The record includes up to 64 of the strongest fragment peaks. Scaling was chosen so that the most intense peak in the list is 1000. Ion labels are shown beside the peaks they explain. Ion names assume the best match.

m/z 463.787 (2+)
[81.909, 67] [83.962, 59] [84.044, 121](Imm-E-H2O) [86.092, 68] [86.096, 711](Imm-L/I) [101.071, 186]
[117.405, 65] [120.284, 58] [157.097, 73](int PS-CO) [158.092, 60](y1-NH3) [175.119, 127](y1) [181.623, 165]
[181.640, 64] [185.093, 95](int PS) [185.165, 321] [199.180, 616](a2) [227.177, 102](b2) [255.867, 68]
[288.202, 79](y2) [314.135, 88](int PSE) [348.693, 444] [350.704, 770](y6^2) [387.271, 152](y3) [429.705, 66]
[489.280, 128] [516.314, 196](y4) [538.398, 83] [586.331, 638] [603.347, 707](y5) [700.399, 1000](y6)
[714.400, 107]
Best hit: LLPSEVLR
Match probability: 0.99
Modifications: none
Intensity explained: 65%
Bond coverage: 6 of 7
Measured neutral mass: 925.559 Da

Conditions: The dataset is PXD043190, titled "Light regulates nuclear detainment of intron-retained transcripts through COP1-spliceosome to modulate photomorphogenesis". The analysed material came from Arabidopsis thaliana. Recorded for this sample: genotype: DCS2 overexpression (YFP tag); treatment: immunoprecipitation bait DCS2 (YFP tag). The proteins had been digested by trypsin. Which instrument and fragmentation? Orbitrap Fusion and HCD.